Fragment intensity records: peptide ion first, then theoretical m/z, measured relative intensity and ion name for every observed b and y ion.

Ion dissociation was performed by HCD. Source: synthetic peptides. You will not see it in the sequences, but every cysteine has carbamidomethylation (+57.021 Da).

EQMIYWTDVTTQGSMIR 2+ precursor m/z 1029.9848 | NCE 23
1208.594|100 = y11, 893.451|80 = y8, 1394.673|80 = y12, 389.149|60 = b3, 502.233|60 = b4
1107.546|60 = y10, 1557.737|60 = y13, 258.108|40 = b2, 563.297|40 = y5, 665.296|40 = b5
792.403|40 = y7, 851.376|40 = b6, 992.519|20 = y9

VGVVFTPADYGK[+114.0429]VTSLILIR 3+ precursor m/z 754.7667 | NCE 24
830.475|100 = y14^2+, 954.533|96 = y16^2+, 880.999|69 = y15^2+, 1004.067|52 = y17^2+, 256.166|37 = b3
815.535|17 = y7, 355.234|16 = b4, 714.487|10 = y6, 914.603|10 = y8, 1082.112|10 = y19^2+
502.302|8 = b5, 603.350|8 = b6, 401.287|7 = y3, 175.119|6 = y1, 514.371|5 = y4
1049.530|5 = b10, 157.097|4 = b2, 627.455|4 = y5, 688.917|4 = y11^2+, 781.949|4 = y13^2+
288.203|3 = y2, 674.848|3 = b12^2+, 886.467|3 = b9, 1376.826|3 = y11

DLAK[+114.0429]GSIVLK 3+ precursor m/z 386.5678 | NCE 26
616.403|100 = y6, 465.293|90 = y8^2+, 229.118|46 = b2, 429.774|36 = y7^2+, 260.197|27 = y2
147.113|26 = y1, 359.265|24 = y3, 472.349|14 = y4, 559.381|10 = y5, 300.155|7 = b3
271.650|4 = b4^2+, 180.136|2 = y3^2+, 236.678|2 = y4^2+, 521.835|2 = y9^2+, 686.347|2 = b6
799.431|2 = b7, 858.541|2 = y7

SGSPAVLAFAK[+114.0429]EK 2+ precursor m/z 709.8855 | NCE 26
594.343|100 = y10^2+, 920.520|56 = y7, 807.436|46 = y6, 736.399|28 = y5, 499.251|23 = b6
1019.588|19 = y8, 400.183|14 = b5, 589.330|14 = y4, 612.335|13 = b7, 637.859|13 = y11^2+
683.372|9 = b8, 518.293|8 = y3, 1187.678|8 = y10, 1090.625|7 = y9, 232.093|5 = b3
830.441|4 = b9, 276.155|3 = y2, 145.061|2 = b2, 147.113|2 = y1, 329.146|2 = b4
666.370|2 = y12^2+, 901.478|2 = b10, 510.298|1 = y8^2+, 1143.616|1 = b11, 1272.658|1 = b12

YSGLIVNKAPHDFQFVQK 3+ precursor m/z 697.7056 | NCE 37
1145.574|100 = y9, 308.124|60 = b3, 251.103|43 = b2, 1216.611|42 = y10, 275.171|35 = y2
1048.521|34 = y8, 147.113|32 = y1, 911.462|32 = y7, 796.435|27 = y6, 521.308|24 = y4
729.878|23 = y12^2+, 524.764|22 = y8^2+, 374.240|20 = y3, 779.412|19 = y13^2+, 649.367|16 = y5
421.208|15 = b4, 573.291|15 = y9^2+, 1458.749|13 = y12, 608.809|9 = y10^2+, 325.187|5 = y5^2+

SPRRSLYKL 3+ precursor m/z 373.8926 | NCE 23
494.788|100 = b8^2+, 430.741|30 = b7^2+, 132.102|18 = y1, 349.209|3 = b6^2+

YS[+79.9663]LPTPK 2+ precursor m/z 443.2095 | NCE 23
442.266|100 = y4, 555.350|61 = y5, 722.348|59 = y6, 244.166|57 = y2, 331.069|35 = b2
147.113|25 = y1, 345.213|12 = y3, 444.153|7 = b3, 642.253|3 = b5

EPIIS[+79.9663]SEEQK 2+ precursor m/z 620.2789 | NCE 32
620.289|100 = y5, 900.371|85 = y7, 787.287|79 = y6, 147.113|61 = y1, 275.171|39 = y2
404.214|29 = y3, 533.257|27 = y4, 1013.455|27 = y8, 227.103|21 = b2, 450.689|19 = y7^2+
340.187|17 = b3

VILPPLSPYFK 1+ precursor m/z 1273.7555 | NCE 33
948.519|100 = y8, 554.297|35 = y4, 641.329|15 = y5, 851.466|11 = y7, 1061.603|10 = y9
720.465|9 = b7, 294.181|7 = y2, 213.160|5 = b2, 326.244|3 = b3, 423.297|2 = b4
457.245|2 = y3, 520.349|2 = b5, 633.433|2 = b6, 754.413|1 = y6, 1127.650|1 = b10

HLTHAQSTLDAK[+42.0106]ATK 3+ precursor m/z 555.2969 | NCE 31
344.680|100 = b6^2+, 675.367|72 = y6, 976.531|67 = y9, 788.451|45 = y7, 245.132|38 = b4^2+
889.499|33 = y8, 388.196|27 = b7^2+, 560.340|26 = y5, 552.775|25 = b10^2+, 251.150|22 = b2
560.294|22 = b5, 489.257|19 = b4, 280.651|18 = b5^2+, 319.198|17 = y3, 248.160|15 = y2
438.720|14 = b8^2+, 763.912|14 = y14^2+, 147.113|13 = y1, 1175.627|13 = y11, 688.353|12 = b6
1104.589|12 = y10, 707.370|11 = y13^2+, 656.846|10 = y12^2+, 673.347|10 = b12^2+, 352.198|9 = b3
588.294|7 = b11^2+, 876.432|5 = b8, 394.729|4 = y7^2+, 495.262|4 = b9^2+, 775.385|4 = b7
708.865|3 = b13^2+, 445.253|1 = y8^2+, 759.389|1 = b14^2+, 989.516|1 = b9

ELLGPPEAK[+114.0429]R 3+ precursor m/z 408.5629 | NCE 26
406.225|100 = y6^2+, 714.389|79 = y5, 434.735|40 = y7^2+, 357.698|20 = y5^2+, 488.294|16 = y3
617.337|13 = y4, 491.277|9 = y8^2+, 243.134|8 = b2, 413.239|5 = b4, 417.257|5 = y2
175.119|3 = y1, 868.464|3 = y7, 510.292|2 = b5, 811.442|2 = y6, 244.651|1 = y3^2+
356.218|1 = b3

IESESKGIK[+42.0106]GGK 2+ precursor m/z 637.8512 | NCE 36
601.367|100 = y6, 1032.568|99 = y10, 243.134|73 = b2, 816.494|72 = y8, 431.261|68 = y4
516.788|60 = y10^2+, 261.156|54 = y3, 581.309|37 = y11^2+, 729.462|36 = y7, 1161.611|26 = y11
408.751|24 = y8^2+, 147.113|23 = y1, 945.536|22 = y9, 204.134|16 = y2, 330.166|14 = b3
1014.547|14 = b9, 731.357|12 = b7, 544.345|11 = y5, 507.777|9 = b9^2+, 473.272|7 = y9^2+
365.235|4 = y7^2+, 459.209|2 = b4, 844.441|2 = b8